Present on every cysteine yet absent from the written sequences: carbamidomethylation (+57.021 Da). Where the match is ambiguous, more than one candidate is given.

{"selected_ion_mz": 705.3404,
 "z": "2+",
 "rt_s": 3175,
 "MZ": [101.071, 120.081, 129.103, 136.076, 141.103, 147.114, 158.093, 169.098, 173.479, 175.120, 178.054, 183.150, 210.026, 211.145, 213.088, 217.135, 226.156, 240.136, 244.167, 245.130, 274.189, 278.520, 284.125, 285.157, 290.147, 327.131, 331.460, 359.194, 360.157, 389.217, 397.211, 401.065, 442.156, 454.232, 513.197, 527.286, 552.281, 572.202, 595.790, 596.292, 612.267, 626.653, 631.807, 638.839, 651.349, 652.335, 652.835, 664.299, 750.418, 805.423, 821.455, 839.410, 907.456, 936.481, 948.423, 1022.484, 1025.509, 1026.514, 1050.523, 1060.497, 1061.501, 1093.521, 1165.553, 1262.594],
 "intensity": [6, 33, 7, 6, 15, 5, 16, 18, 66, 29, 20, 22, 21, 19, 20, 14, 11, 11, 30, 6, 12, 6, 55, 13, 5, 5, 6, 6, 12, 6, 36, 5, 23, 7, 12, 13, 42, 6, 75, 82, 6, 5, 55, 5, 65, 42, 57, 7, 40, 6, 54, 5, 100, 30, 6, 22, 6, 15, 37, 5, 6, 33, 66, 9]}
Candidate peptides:
1. FPDNDAVVYVDR [99%]
Monoisotopic mass: 1408.6623 Da | Mass error: +2.8 ppm | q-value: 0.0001 | From protein: AMP-binding enzyme family protein (DVU_3065, Q726P1) | Location: 22-33 | Species: Nitratidesulfovibrio vulgaris | Precursor neutral mass: 1408.666 Da | Order taken from the database: none
Peak annotations: 175.120 y1 +R; 290.147 y2 +D; 389.217 y3 +V; 552.281 y4 +Y; 651.349 y5 +V; 750.418 y6 +V; 821.455 y7 +A; 936.481 y8 +D; 1050.523 y9 +N; 1165.553 y10 +D; 631.807 y11++ +P; 245.130 b2 +FP; 360.157 b3 +D; 158.093 y1-NH3; 572.202 b5-NH3; 217.135 a2; 327.131 internal-PDN; 442.156 internal-PDND; 513.197 internal-PDNDA; 612.267 internal-PDNDAV; 120.081 imm. F; 136.076 imm. Y

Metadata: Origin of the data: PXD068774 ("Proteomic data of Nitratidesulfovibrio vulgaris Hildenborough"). The sample was sourced from Nitratidesulfovibrio vulgaris str. Hildenborough. Experimental condition: strain: Hildenborough DSM 644; material: whole cell pellet; treatment: no sulfamethoxazole; dose: 0 µM; medium: hydrogen, acetate, sulfate; time: day 31, late stationary phase; extract: tryptic digest of crude extract. The protease here was trypsin. The instrument in this experiment was Orbitrap Fusion; ions were fragmented by HCD.